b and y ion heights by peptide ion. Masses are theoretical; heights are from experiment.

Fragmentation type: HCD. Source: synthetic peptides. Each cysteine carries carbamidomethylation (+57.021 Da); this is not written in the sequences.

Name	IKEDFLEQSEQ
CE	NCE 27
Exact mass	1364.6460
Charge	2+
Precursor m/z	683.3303
# m/z	intensidade [%]	atribuição
147.076	100.0	y1
242.186	12.0	b2
276.119	13.0	y2
363.151	22.0	y3
371.229	5.0	b3
438.229	4.0	b7^2
486.256	12.0	b4
491.210	18.0	y4
502.258	6.0	b8^2
545.774	6.0	b9^2
610.296	7.0	b10^2
620.252	13.0	y5
633.324	26.0	b5
733.336	7.0	y6
746.408	44.0	b6
875.451	36.0	b7
880.405	4.0	y7
995.432	1.0	y8
1003.509	32.0	b8
1090.542	20.0	b9
1124.474	2.0	y9
1219.584	42.0	b10
1252.569	6.0	y10

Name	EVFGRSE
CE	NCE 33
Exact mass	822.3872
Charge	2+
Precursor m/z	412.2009
# m/z	intensidade [%]	atribuição
148.060	3.0	y1
229.118	4.0	b2
235.092	5.0	y2
298.145	11.0	y5^2
391.194	4.0	y3
448.215	88.0	y4
595.283	100.0	y5
694.352	3.0	y6

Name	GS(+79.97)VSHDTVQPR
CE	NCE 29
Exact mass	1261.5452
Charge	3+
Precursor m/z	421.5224
# m/z	intensidade [%]	atribuição
136.589	6.0	y2^2
175.119	33.0	y1
200.619	3.0	y3^2
272.172	100.0	y2
400.230	92.0	y3
426.720	17.0	y7^2
470.236	44.0	y8^2
499.299	54.0	y4
519.770	8.0	y9^2
600.346	49.0	y5
715.373	43.0	y6

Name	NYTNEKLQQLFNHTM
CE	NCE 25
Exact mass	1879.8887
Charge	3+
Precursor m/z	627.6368
# m/z	intensidade [%]	atribuição
150.058	4.0	y1
278.114	22.0	b2
379.161	4.0	b3
388.165	4.0	y3
496.246	3.0	b8^2
502.208	6.0	y4
560.275	2.0	b9^2
630.332	5.0	y10^2
649.276	13.0	y5
694.853	7.0	y11^2
751.875	28.0	y12^2
762.360	10.0	y6
802.398	100.0	y13^2
883.930	6.0	y14^2
890.419	6.0	y7
991.484	2.0	b8
1018.477	3.0	y8
1131.562	3.0	y9

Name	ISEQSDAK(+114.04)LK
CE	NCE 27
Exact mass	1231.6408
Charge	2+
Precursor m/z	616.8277
# m/z	intensidade [%]	atribuição
147.113	14.0	y1
201.123	27.0	b2
260.197	15.0	y2
330.166	5.0	b3
452.248	14.0	y7^2
458.225	10.0	b4
502.335	15.0	y3
516.770	21.0	y8^2
545.257	3.0	b5
560.286	65.0	y9^2
573.372	23.0	y4
660.284	5.0	b6
688.399	34.0	y5
731.321	3.0	b7
775.431	100.0	y6
903.489	57.0	y7
973.458	11.0	b8
1032.532	55.0	y8
1086.543	8.0	b9
1119.564	68.0	y9

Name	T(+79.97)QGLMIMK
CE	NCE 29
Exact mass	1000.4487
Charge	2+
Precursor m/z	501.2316
# m/z	intensidade [%]	atribuição
147.113	47.0	y1
278.153	32.0	y2
391.237	20.0	y3
410.725	13.0	y7^2
522.278	16.0	y4
635.362	30.0	y5
692.383	100.0	y6
820.442	40.0	y7

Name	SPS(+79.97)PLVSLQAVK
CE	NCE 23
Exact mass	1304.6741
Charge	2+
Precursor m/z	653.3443
# m/z	intensidade [%]	atribuição
147.113	18.0	y1
185.092	38.0	b2
246.181	8.0	y2
317.218	11.0	y3
352.090	32.0	b3
445.277	6.0	y4
477.803	12.0	y9^2
558.361	7.0	y5
561.302	27.0	y10^2
562.227	10.0	b5
609.828	36.0	y11^2
645.393	100.0	y6
661.296	49.0	b6
744.461	42.0	y7
857.545	6.0	y8
861.412	3.0	b8
954.598	75.0	y9
989.470	8.0	b9
1060.507	15.0	b10
1121.597	10.0	y10
1159.576	14.0	b11

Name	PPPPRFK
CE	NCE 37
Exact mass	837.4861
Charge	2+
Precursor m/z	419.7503
# m/z	intensidade [%]	atribuição
147.113	9.0	y1
195.113	9.0	b2
294.181	2.0	y2
322.698	26.0	y5^2
371.224	18.0	y6^2
450.282	2.0	y3
547.335	45.0	y4
644.388	100.0	y5
741.441	46.0	y6

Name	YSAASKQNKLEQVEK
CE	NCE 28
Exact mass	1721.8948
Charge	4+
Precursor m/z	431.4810
# m/z	intensidade [%]	atribuição
147.113	12.0	y1
251.103	12.0	b2
276.155	7.0	y2
322.140	1.0	b3
373.208	3.0	y6^2
375.224	4.0	y3
415.238	3.0	y10^3
437.256	3.0	y7^2
444.249	9.0	y11^3
467.928	31.0	y12^3
491.607	63.0	y13^3
494.277	4.0	y8^2
503.282	6.0	y4
520.618	100.0	y14^3
558.306	5.0	y9^2
622.354	7.0	y10^2
632.325	13.0	y5
665.870	27.0	y11^2
701.388	41.0	y12^2
736.907	5.0	y13^2
745.409	10.0	y6
987.547	1.0	y8

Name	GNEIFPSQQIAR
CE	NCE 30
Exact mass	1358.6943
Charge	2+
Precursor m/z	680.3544
# m/z	intensidade [%]	atribuição
172.072	15.0	b2
175.119	2.0	y1
246.156	2.0	y2
301.114	40.0	b3
359.240	1.0	y3
400.225	9.0	y7^2
414.198	9.0	b4
473.759	7.0	y8^2
487.299	2.0	y4
561.267	3.0	b5
615.357	2.0	y5
702.389	5.0	y6
799.442	100.0	y7
946.510	58.0	y8
1059.595	10.0	y9
1188.637	1.0	y10

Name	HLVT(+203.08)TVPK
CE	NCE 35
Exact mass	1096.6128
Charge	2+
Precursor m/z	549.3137
# m/z	intensidade [%]	atribuição
147.113	12.0	y1
244.166	100.0	y2
251.150	56.0	b2
343.234	4.0	y3
350.219	26.0	b3
444.282	4.0	y4
847.477	3.0	y6

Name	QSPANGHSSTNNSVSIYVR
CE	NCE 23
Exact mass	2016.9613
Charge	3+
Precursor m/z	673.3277
# m/z	intensidade [%]	atribuição
175.119	2.9	y1
216.098	26.5	b2
437.251	14.7	y3
550.335	8.8	y4
598.258	2.9	b12^2
637.367	76.5	y5
641.774	5.9	b13^2
691.308	2.9	b14^2
736.435	26.5	y6
760.876	5.9	y14^2
817.898	5.9	y15^2
823.467	14.7	y7
901.943	100.0	y17^2
937.510	8.8	y8
945.459	5.9	y18^2

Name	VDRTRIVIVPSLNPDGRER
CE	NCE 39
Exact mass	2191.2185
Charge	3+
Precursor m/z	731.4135
# m/z	intensidade [%]	atribuição
175.119	100.0	y1
259.146	62.0	y4^2
304.162	13.0	y2
314.680	35.0	b5^2
365.186	26.0	y6^2
371.222	10.0	b6^2
420.756	47.0	b7^2
422.207	11.0	y7^2
477.298	45.0	b8^2
478.749	7.0	y8^2
517.284	36.0	y4
522.265	5.0	y9^2
526.832	22.0	b9^2
570.791	30.0	y10^2
575.359	4.0	b10^2
618.875	19.0	b11^2
620.326	8.0	y11^2
675.417	5.0	b12^2
726.402	13.0	y13^2
729.364	13.0	y6
732.438	14.0	b13^2
838.478	17.0	b15^2
840.505	4.0	b7
953.589	5.0	b8
1043.523	5.0	y9
1140.576	8.0	y10

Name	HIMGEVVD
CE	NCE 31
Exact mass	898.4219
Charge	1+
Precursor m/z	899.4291
# m/z	intensidade [%]	atribuição
251.150	100.0	b2
382.191	23.0	b3
439.212	8.0	b4
568.255	48.0	b5
649.286	10.0	y6
667.323	63.0	b6
766.392	29.0	b7